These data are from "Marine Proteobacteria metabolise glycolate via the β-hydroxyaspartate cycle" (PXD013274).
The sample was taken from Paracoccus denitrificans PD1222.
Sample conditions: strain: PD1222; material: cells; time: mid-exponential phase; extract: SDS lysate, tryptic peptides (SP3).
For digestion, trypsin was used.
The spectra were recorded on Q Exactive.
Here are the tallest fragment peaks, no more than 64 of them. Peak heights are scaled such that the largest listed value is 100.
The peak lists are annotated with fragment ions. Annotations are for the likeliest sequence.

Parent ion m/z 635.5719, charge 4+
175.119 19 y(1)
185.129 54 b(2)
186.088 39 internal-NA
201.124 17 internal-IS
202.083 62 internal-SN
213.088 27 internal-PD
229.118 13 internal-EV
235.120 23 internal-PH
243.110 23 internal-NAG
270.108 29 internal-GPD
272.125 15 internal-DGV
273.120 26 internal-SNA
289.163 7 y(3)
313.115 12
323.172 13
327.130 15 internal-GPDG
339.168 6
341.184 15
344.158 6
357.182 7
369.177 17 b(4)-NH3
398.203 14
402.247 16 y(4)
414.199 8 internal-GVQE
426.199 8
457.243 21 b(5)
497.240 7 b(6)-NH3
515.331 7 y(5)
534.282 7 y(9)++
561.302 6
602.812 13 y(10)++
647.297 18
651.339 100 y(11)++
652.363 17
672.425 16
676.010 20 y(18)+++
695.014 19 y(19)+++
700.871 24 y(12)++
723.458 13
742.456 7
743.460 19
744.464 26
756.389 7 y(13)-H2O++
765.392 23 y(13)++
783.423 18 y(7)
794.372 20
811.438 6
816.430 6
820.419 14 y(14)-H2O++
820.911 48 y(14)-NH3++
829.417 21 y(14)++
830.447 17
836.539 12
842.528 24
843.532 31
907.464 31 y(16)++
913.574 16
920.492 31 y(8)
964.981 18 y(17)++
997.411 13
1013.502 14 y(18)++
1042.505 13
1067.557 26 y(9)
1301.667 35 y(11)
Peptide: AISNAGPDGVQEVPHFHMHILGGR
Conf.: firm
Modifications: none | Monoisotopic mass: 2538.2550 Da | Precursor mass error: +1.4 ppm | Backbone bonds with an ion: 17 of 23 | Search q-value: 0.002 | From protein: Histidine triad (HIT) protein (Pden_1856, A1B359) | Organism: Paracoccus denitrificans | Observed mass: 2538.258 Da | Order taken from the database: A1-I2, S3-A5, G9-V10, M18-H19